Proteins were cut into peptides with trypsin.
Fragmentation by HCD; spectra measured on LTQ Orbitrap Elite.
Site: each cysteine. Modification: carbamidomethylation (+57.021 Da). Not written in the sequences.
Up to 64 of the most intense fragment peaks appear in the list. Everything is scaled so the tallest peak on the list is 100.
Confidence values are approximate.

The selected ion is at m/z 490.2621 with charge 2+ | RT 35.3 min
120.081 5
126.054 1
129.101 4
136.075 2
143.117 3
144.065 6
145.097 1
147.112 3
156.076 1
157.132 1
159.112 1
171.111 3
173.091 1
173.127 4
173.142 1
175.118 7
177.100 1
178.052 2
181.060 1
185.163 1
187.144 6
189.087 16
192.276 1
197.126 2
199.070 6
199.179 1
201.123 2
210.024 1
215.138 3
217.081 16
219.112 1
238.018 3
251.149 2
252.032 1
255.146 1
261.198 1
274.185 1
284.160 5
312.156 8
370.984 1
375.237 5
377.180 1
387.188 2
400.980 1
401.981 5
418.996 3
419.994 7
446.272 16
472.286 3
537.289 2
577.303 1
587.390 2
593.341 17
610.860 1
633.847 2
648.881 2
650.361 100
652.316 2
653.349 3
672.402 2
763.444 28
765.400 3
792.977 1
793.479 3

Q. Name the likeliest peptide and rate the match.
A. DTIGFATVR
P(correct): 0.99
Competing matches: nothing close

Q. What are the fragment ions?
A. imm. F (120.081) | internal IG-28 (143.117) | internal AT-28 (145.097) | internal IG (171.111) | internal AT (173.091) | internal TV-28 (173.127) | y1 (175.118) | internal TI-28 (187.144) | a2 (189.087) | internal TI-18 (197.126) | b2-18 (199.070) | internal TV (201.123) | internal TI (215.138) | b2 (217.081) | internal FA (219.112) | y2 (274.185) | b3-18 (312.156) | y3 (375.237) | internal GFAT (377.180) | b4 (387.188) | y4 (446.272) | y5 (593.341) | y6 (650.361) | y7 (763.444)